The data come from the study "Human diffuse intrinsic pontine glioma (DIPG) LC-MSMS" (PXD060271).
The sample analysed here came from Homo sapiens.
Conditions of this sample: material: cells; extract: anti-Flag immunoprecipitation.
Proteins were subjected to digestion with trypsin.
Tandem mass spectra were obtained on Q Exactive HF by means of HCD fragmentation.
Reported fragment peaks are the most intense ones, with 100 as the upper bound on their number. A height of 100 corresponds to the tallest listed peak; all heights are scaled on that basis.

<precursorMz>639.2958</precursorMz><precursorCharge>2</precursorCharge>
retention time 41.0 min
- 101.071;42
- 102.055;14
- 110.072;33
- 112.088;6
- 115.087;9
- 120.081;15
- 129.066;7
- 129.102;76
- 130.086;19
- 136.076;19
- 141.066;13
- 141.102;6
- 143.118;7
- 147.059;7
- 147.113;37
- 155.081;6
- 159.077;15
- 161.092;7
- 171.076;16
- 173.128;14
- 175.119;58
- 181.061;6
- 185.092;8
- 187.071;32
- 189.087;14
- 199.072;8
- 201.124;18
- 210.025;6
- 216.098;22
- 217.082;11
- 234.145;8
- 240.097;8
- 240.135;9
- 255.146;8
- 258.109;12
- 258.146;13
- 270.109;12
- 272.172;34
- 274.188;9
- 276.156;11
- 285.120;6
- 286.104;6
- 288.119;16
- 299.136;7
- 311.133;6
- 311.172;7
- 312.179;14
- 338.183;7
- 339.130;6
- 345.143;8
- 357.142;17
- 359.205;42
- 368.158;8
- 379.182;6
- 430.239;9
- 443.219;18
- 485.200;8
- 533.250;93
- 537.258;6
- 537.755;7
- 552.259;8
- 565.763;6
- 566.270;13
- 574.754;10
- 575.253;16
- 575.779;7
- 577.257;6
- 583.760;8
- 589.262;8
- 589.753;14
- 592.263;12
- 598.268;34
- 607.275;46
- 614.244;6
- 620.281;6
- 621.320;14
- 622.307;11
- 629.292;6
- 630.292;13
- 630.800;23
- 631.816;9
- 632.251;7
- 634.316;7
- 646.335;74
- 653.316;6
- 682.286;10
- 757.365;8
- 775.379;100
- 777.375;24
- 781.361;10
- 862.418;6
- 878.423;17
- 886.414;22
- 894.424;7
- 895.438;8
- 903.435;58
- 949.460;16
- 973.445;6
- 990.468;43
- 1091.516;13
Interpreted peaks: 175.119 = y1+, 272.172 = y2+, 359.205 = y3+, 533.250 = y4+, 646.335 = y5+, 775.379 = y6+, 903.435 = y7+, 990.468 = y8+, 1091.516 = y9+, 187.071 = b2+, 288.119 = b3+, 632.251 = b6+, 255.146 = y2-NH3+, 757.365 = y6-H2O+, 886.414 = y7-NH3+, 443.219 = y7-H2O++, 973.445 = y8-NH3+, 537.258 = y9-H2O++, 270.109 = b3-H2O+, 357.142 = b4-H2O+, 485.200 = b5-H2O+, 614.244 = b6-H2O+, 159.077 = a2+, 630.292 = parent-H2O++, 161.092 = internal-TS-CO, 171.076 = internal-TS-H2O, 185.092 = internal-SP, 189.087 = internal-TS, 199.072 = internal-DT-H2O, 216.098 = internal-SQ, 217.082 = internal-DT, 240.097 = internal-QE-H2O, 258.109 = internal-QE, 345.143 = internal-SQE, 101.071 = immonium Q, 102.055 = immonium E, 112.088 = immonium R-NH3
Best candidate: ADTSQEIC(pam)SPR
P(correct): 0.75
Precursor neutral mass: 1276.577 Da